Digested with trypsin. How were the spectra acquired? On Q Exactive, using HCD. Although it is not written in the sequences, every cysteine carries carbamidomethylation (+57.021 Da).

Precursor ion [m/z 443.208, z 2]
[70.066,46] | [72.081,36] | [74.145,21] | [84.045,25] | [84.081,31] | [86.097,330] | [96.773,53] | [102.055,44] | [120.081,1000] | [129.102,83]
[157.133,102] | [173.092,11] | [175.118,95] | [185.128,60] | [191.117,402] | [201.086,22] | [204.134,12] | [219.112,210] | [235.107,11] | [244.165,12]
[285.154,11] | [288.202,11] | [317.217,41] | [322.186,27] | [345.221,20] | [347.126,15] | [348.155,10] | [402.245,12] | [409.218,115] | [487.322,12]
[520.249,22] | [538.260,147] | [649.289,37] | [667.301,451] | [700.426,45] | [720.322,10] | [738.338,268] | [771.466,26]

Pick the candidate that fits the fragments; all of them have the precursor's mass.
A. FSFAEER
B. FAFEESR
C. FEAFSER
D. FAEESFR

D. Matching b and y ions: 3 for A, 4 for B, 4 for C and 8 for D.

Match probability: 99%
Ion assignments: 84.05 = Imm-E-H2O, 102.06 = Imm-E, 120.08 = Imm-F, 173.09 = int. AE-CO, 175.12 = y1, 191.12 = a2, 201.09 = int. AE, 219.11 = b2, 235.11 = int. SF, 322.19 = y2, 348.16 = b3, 409.22 = y3, 520.25 = y4-H2O, 538.26 = y4, 649.29 = y5-H2O, 667.30 = y5, 720.32 = y6-H2O, 738.34 = y6